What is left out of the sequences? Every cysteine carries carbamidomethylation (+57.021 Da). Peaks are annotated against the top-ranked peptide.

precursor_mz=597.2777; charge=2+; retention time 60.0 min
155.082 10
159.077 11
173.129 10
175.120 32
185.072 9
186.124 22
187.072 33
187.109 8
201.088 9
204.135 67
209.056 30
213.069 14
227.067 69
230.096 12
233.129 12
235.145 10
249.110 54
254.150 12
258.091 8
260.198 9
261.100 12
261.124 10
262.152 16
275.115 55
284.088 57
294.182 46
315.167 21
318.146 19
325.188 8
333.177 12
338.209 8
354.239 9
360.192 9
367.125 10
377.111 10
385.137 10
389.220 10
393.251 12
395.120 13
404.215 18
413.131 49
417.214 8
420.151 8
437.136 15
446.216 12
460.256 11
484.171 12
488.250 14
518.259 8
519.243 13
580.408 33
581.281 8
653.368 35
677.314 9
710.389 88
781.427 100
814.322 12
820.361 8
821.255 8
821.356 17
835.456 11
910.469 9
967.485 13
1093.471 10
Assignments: 294.18 (y2 +FK), 393.25 (y3 +V), 653.37 (y5 +PY), 710.39 (y6 +G), 781.43 (y7 +A), 910.47 (y8 +E), 967.49 (y9 +G), 227.07 (b2 +EN[Ammonia-loss]), 284.09 (b3 +G), 413.13 (b4 +E), 484.17 (b5 +A), 209.06 (b2-H2O), 395.12 (b4-H2O), 385.14 (a4), 155.08 (int. GP), 159.08 (int. GE-CO), 187.07 (int. GE), 201.09 (int. EA), 233.13 (int. PY-CO), 261.12 (int. PY), 318.15 (int. GPY), 360.19 (int. PYV), 417.21 (int. GPYV)
Matches:
* EN[Ammonia-loss]GEAGPYVFK	leaning, 75%
Measured neutral mass: 1192.541 Da

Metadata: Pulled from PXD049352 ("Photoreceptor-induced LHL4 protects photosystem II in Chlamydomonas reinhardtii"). Derived from Chlamydomonas reinhardtii. Mildly lysed cells crosslinked with DMTMM, thylakoids purified and separated by BN-PAGE; LHL4 bands excised, re-crosslinked, in-gel digested; 180 min LC gradient, Orbitrap Exploris 480, stepped HCD, charge 3-8. Digestion enzyme: trypsin. The instrument used was Orbitrap Exploris 480.